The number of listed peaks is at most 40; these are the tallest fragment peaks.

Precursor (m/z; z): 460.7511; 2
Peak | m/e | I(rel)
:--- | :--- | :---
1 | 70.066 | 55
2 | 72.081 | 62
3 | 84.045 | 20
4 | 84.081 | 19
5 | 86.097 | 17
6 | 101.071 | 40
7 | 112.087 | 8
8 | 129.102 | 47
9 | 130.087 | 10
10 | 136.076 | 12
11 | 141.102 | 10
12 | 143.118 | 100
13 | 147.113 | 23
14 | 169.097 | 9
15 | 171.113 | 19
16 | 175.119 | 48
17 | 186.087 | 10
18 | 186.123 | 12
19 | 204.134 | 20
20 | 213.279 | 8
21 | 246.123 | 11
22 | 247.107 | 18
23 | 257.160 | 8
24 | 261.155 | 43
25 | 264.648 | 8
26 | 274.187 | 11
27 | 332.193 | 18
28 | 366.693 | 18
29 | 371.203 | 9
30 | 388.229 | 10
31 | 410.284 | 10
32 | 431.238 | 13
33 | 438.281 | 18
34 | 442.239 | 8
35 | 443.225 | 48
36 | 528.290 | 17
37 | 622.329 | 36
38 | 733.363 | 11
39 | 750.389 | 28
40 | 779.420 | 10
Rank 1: AVQYANVR (confidence 0.98)
Modified residues: none; Theoretical neutral mass: 919.4876 Da; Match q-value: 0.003; Order not shown by the fragments: A1-V2, Y4-A5
Fragment assignments: 72.081 is imm V; 84.045 is imm Q-17; 101.071 is imm Q; 112.087 is imm R-17; 136.076 is imm Y; 143.118 is a2; 171.113 is b2; 175.119 is y1; 186.087 is int. AN; 257.160 is y2-17; 274.187 is y2; 371.203 is y3-17; 388.229 is y3; 442.239 is y4-17; 622.329 is y5; 733.363 is y6-17; 750.389 is y6

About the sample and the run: The sample comes from Hyphomicrobium sp. MC8b. Sample details: strain: MC8b; material: cells; medium: mineral minimal medium; time: exponential phase; genome: PRJEB40967. Proteolysis: trypsin. Instrument: Q Exactive HF.